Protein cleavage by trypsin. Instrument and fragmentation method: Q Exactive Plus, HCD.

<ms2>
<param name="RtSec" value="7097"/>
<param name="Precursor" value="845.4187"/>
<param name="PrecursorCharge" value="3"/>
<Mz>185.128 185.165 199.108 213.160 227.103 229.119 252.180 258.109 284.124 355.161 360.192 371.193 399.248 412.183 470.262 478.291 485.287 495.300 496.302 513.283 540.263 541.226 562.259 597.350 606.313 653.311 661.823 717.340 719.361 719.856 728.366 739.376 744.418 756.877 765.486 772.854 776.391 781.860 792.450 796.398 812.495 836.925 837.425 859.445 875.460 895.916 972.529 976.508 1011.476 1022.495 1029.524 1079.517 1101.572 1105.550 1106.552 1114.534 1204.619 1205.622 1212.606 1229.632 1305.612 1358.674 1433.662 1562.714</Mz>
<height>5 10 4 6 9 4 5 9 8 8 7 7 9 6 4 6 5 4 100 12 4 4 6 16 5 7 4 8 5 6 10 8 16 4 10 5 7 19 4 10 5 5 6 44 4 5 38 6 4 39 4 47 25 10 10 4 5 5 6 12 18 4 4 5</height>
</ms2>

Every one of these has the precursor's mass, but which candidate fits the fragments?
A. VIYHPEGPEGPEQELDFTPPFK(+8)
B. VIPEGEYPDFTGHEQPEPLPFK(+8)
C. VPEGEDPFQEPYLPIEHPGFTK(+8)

Best fit: A
Totals of matched b and y ions: 26 for A, 4 for B and 0 for C.

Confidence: 0.99
Identified fragments:
  496.302 y4
  1079.517 b10
  859.445 y7
  1022.495 b9
  972.529 y8
  1101.572 y9
  781.860 b14²⁺
  1305.612 b12
  744.418 y6
  597.350 y5
  513.283 b4
  1229.632 y10
  185.165 a2
  796.398 b7
  728.366 y12²⁺
  399.248 y3
  258.109 internal EQ
  227.103 internal PE
  284.124 internal PEG
  355.161 internal PEQ
  717.340 b13²⁺
  739.376 b6
  653.311 b12²⁺
  371.193 internal QEL
  412.183 internal GPEQ
  213.160 b2
  1212.606 y10-NH3
  719.856 y12-NH3²⁺
  478.291 y4-H2O
  772.854 b14-H2O²⁺
  485.287 a4
  1562.714 b14
  895.916 b16²⁺
  606.313 y10-H2O²⁺
  719.361 y12-H2O²⁺
  1433.662 b13
  756.877 y13²⁺
  540.263 b10²⁺
  1358.674 y11
  199.108 internal TP
  1011.476 y18²⁺
  229.119 internal LD